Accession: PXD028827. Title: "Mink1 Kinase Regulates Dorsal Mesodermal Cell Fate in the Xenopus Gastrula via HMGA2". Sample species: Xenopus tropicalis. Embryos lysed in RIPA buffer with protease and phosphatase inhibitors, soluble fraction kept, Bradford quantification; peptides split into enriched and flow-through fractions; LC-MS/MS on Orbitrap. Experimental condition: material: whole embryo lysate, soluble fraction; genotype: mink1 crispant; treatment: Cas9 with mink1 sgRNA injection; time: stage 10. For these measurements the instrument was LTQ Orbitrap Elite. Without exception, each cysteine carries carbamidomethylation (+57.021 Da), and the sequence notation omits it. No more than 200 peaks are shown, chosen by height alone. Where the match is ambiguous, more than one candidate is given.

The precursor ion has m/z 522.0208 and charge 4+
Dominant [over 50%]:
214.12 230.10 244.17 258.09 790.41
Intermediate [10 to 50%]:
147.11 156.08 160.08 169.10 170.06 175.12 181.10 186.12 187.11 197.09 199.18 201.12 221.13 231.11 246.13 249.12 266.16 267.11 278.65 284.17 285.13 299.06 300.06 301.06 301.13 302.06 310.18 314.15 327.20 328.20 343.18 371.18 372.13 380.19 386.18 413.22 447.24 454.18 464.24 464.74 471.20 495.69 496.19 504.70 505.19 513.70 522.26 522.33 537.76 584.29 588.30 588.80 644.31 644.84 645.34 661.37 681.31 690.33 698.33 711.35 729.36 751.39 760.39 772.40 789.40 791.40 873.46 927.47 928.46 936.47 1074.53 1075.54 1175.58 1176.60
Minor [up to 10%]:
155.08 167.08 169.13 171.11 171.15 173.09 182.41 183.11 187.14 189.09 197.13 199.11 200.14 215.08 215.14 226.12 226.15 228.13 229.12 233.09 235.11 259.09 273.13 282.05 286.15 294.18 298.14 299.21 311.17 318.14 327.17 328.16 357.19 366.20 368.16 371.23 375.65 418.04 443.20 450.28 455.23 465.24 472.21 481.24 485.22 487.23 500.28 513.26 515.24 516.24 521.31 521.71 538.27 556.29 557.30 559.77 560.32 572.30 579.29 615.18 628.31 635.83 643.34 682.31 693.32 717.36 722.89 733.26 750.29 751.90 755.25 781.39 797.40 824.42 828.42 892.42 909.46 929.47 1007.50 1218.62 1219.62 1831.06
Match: VNPCIGGVITFHETLYHK [99%]
Precursor mass error: +1.3 ppm; Share of listed intensity explained: 42%; Backbone bonds with an ion: 16 of 17; Observed mass: 2084.054 Da
Peak annotations: 147.11 [y1]; 186.12 [a2]; 197.09 [b2-17]; 214.12 [b2]; 221.13 [y5^3]; 228.13 [internal IGG]; 266.16 [y2-18]; 284.17 [y2]; 311.17 [b3]; 327.20 [internal IGGV]; 371.18 [internal PCI]; 371.23 [internal GVIT]; 372.13 [internal NPC]; 386.18 [internal TFH]; 443.20 [a4]; 447.24 [y3]; 454.18 [b4-17]; 455.23 [y7-18^2]; 464.24 [y7^2]; 464.74 [y7^2 iso1]; 465.24 [y7^2 iso2]; 471.20 [b4]; 472.21 [b4 iso1]; 481.24 [internal HETL]; 485.22 [internal NPCI]; 537.76 [y8^2]; 538.27 [y8^2 iso1]; 556.29 [a5]; 557.30 [a5 iso1]; 560.32 [y4]; 579.29 [y9-18^2]; 584.29 [b5]; 588.30 [y9^2]; 588.80 [y9^2 iso1]; 635.83 [y10-18^2]; 643.34 [y5-18]; 644.84 [y10^2]; 645.34 [y10^2 iso1]; 661.37 [y5]; 681.31 [b7-17]; 682.31 [b7-17 iso1]; 698.33 [b7]; 722.89 [y12^2]; 751.39 [y13^2]; 751.90 [y13^2 iso1]; 772.40 [y6-18]; 790.41 [y6]; 797.40 [b8]; 909.46 [y7-18]; 927.47 [y7]; 928.46 [y7 iso1]; 929.47 [y7 iso2]; 936.47 [y16^2]; 1074.53 [y8]; 1075.54 [y8 iso1]; 1175.58 [y9]; 1176.60 [y9 iso1]